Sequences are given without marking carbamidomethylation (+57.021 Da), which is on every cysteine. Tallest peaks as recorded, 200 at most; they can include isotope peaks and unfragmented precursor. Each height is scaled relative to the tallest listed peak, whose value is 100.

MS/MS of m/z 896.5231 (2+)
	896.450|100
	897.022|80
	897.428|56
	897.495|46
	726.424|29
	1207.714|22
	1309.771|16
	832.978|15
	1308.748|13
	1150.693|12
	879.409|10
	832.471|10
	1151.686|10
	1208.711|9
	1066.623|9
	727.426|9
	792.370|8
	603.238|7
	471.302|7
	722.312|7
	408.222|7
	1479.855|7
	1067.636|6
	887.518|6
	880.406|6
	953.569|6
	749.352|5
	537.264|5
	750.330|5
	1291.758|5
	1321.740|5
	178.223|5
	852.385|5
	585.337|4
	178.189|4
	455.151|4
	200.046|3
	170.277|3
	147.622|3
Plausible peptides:
* KGQGLTGPTLLPGTPARK	probable
Modifications: none | Elemental formula: C79H138N24O23 | Calculated monoisotopic mass: 1791.0367 Da | Precursor mass error: -2.8 ppm | Matched intensity: 28% | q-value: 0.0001 | Protein: Peroxisomal bifunctional enzyme (EHHADH, Q08426) | Residues: 535-552 | Protein's organism: Homo sapiens
Annotated peaks:
471.302  y4
726.424  y7
1150.693  y11
1207.714  y12
1308.748  y13
832.471  y17++
585.337  b6
1066.623  b11
1321.740  b14
887.518  p-H2O++
727.426  y7 M+1
832.978  y17++ M+1
1151.686  y11 M+1
1208.711  y12 M+1

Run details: The sample comes from Homo sapiens. Conditions of this sample: material: retinal pigment epithelium, organelle-enriched fraction; clinical group: no AMD (Minnesota Grading System stage 1). The protease here was trypsin. The peptides were measured on Orbitrap Fusion Lumos.